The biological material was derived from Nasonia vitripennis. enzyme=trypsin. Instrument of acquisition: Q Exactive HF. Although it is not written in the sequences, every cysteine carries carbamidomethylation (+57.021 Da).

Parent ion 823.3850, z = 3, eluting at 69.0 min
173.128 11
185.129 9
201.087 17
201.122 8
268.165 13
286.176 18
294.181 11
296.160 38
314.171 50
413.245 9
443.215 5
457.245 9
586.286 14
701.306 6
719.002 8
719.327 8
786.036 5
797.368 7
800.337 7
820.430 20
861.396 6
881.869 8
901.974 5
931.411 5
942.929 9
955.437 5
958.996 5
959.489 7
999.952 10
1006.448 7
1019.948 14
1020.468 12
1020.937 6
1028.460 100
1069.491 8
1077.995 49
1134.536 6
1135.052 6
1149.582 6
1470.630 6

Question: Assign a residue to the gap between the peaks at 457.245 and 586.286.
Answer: Observed difference: 129.041. Matching residue: glutamate (E). Residue mass: 129.043.

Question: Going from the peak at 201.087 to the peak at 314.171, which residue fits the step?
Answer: The residue matching the gap of 113.084 is leucine or isoleucine (L/I), residue mass 113.084.

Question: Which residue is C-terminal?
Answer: Lysine [K].

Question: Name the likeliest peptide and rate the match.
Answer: (ac)-ASLVGNYQHERNENLDEYFK (firm)

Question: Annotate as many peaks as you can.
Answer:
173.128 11 int. SL-CO
185.129 9 n/a
201.087 17 b2
201.122 8 int. SL
268.165 13 n/a
286.176 18 a3
294.181 11 y2
296.160 38 b3-H2O
314.171 50 b3
413.245 9 n/a
443.215 5 n/a
457.245 9 y3
586.286 14 y4
701.306 6 n/a
719.002 8 y17+++
719.327 8 n/a
786.036 5 n/a
797.368 7 y12++
800.337 7 n/a
820.430 20 n/a
861.396 6 y13++
881.869 8 n/a
901.974 5 n/a
931.411 5 n/a
942.929 9 y14++
955.437 5 n/a
958.996 5 n/a
959.489 7 n/a
999.952 10 y15++
1006.448 7 b17++
1019.948 14 y16-NH3++
1020.468 12 n/a
1020.937 6 n/a
1028.460 100 y16++
1069.491 8 n/a
1077.995 49 y17++
1134.536 6 y18++
1135.052 6 n/a
1149.582 6 n/a
1470.630 6 n/a